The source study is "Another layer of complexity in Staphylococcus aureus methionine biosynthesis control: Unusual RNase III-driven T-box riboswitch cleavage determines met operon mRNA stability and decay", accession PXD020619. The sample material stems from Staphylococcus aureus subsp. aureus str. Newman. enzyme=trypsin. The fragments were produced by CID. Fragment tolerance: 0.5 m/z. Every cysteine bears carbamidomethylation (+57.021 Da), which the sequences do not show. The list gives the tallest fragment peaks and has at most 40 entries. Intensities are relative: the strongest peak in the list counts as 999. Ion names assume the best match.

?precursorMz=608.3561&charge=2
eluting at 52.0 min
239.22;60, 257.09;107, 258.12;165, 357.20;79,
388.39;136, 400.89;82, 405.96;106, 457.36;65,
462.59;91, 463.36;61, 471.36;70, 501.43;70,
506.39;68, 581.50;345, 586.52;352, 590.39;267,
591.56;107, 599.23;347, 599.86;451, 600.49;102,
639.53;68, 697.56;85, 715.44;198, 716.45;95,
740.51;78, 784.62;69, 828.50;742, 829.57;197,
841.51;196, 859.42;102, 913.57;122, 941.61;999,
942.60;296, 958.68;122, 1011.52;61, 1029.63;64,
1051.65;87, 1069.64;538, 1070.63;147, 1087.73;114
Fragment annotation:
y3 +LQK	388.39
y4 +L	501.43
y6 +NT	716.45
y7 +L	829.57
y8 +E	958.68
b2 +TR	258.12
b6	715.44
b7 +L	828.50
b8 +L	941.61
b9 +Q	1069.64
b9-H2O	1051.65
a8	913.57
parent-H2O++	599.23
b8 isotope	942.60
b9 isotope	1070.63
Sequence: TRELNTLLQK (confidence 99%)
Mods: none | Monoisotopic mass: 1214.6983 Da | Error: -0.5 ppm | Share of listed intensity explained: 57% | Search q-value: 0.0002